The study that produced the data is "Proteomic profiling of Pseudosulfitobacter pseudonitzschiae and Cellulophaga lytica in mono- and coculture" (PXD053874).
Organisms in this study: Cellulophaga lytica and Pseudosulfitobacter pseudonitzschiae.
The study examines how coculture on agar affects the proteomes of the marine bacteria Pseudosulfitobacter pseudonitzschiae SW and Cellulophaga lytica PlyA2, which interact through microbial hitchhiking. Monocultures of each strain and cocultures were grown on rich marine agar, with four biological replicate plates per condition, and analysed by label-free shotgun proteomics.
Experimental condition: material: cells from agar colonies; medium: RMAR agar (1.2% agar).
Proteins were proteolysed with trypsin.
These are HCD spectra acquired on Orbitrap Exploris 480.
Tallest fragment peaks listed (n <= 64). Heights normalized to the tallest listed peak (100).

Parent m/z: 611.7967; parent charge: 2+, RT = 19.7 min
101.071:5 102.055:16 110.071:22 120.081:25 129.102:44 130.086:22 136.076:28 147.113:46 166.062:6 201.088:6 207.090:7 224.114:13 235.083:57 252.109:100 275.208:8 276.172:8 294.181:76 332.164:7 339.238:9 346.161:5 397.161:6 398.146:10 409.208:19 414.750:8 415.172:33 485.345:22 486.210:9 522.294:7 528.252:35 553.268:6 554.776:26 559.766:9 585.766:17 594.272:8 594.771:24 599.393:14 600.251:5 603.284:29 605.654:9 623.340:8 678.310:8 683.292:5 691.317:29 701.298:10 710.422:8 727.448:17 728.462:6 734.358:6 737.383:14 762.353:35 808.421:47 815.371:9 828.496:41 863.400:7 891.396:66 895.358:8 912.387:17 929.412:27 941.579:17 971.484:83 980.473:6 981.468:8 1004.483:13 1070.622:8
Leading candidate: NHYANTLDFK
P(correct): 99%
Formula: C55H79N15O17
Calculated monoisotopic mass: 1221.5778 Da
Intensity explained: 61%
Bond coverage: 9 of 9
Protein: Deoxyuridine 5'-triphosphate nucleotidohydrolase (Celly_1507, F0R9J9)
Protein positions: 48-57
Observed mass: 1221.579 Da
Fragment ions:
110.071,imm(H)
120.081,imm(F)
129.102,y1-H2O
130.086,y1-NH3
136.076,imm(Y)
147.113,y1
224.114,a2
235.083,b2-NH3
252.109,b2
276.172,y2-H2O
294.181,y2
397.161,b3-H2O
398.146,b3-NH3
409.208,y3
415.172,b3
486.210,b4
522.294,y4
554.776,y9 2+
600.251,b5
603.284,parent-NH3 2+
623.340,y5
683.292,b6-H2O
701.298,b6
737.383,y6
808.421,y7
912.387,b8-NH3
929.412,b8
971.484,y8
Another precursor seems to contribute: NRQEYAELTQNPLKK (3+), giving y2 275.208, y4 485.345, b4 528.252, b5 691.317, y6 727.448, b6 762.353, y7 828.496, b7 891.396, y8 941.579, b8 1004.483, y9 1070.622